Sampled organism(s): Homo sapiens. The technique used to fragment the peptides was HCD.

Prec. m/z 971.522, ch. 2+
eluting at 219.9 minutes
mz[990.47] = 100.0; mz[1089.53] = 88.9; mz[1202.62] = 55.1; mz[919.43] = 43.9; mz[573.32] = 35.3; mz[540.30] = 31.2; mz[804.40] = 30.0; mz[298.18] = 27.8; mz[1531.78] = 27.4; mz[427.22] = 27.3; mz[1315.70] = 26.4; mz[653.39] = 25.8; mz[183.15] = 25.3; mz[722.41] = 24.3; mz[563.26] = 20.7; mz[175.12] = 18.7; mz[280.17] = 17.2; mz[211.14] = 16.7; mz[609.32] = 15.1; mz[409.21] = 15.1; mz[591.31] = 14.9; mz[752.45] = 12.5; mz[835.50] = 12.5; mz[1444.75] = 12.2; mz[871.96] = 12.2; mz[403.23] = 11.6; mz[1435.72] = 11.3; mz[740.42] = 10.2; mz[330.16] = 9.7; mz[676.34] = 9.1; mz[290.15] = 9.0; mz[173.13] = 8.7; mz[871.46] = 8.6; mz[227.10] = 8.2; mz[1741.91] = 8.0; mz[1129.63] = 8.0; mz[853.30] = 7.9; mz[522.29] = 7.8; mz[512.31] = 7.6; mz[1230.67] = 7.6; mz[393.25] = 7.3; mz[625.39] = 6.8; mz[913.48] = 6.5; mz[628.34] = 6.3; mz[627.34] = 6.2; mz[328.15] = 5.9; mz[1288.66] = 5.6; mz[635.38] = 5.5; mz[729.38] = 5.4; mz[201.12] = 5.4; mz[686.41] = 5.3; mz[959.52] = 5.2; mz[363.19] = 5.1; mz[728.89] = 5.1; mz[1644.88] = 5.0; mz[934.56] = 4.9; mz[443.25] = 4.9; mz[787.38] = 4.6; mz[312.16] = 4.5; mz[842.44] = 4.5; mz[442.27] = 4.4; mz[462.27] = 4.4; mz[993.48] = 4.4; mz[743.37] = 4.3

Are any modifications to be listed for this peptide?
Yes, the peptide carries carbamidomethylation on C14.

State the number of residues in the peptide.
17 residues long.

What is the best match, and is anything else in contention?
SLPLSELLVADQLC[Carbamidomethyl]LDR
ID confidence: 0.99

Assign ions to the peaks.
173.13 a2, 175.12 y1, 183.15 int(LP-CO), 201.12 b2, 211.14 int(LP), 280.17 b3-H2O, 290.15 y2, 298.18 b3, 312.16 int(LSE-H2O), 330.16 int(LSE), 393.25 b4-H2O, 403.23 y3, 427.22 int(PLSE), 443.25 int(LSEL), 540.30 int(PLSEL), 563.26 y4, 609.32 b6-H2O, 627.34 b6, 653.39 int(PLSELL), 676.34 y5, 722.41 b7-H2O, 740.42 b7, 787.38 y6-NH3, 804.40 y6, 835.50 b8-H2O, 871.46 y15^2, 871.96 y15^2 13C, 919.43 y7, 934.56 b9-H2O, 990.47 y8, 1089.53 y9, 1202.62 y10, 1315.70 y11, 1444.75 y12, 1531.78 y13, 1741.91 y15

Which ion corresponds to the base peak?
The identity of the m/z 990.47 peak is y8: the last 8 residues (ADQLCLDR), charge 1+.

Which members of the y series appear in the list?
y1, y2, y3, y4, y5, y6, y7, y8, y9, y10, y11, y12, y13 and y15.

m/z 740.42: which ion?
m/z 740.42 corresponds to b7, i.e. the first 7 residues (SLPLSEL), charge 1+.

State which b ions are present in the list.
b2, b3, b6 and b7.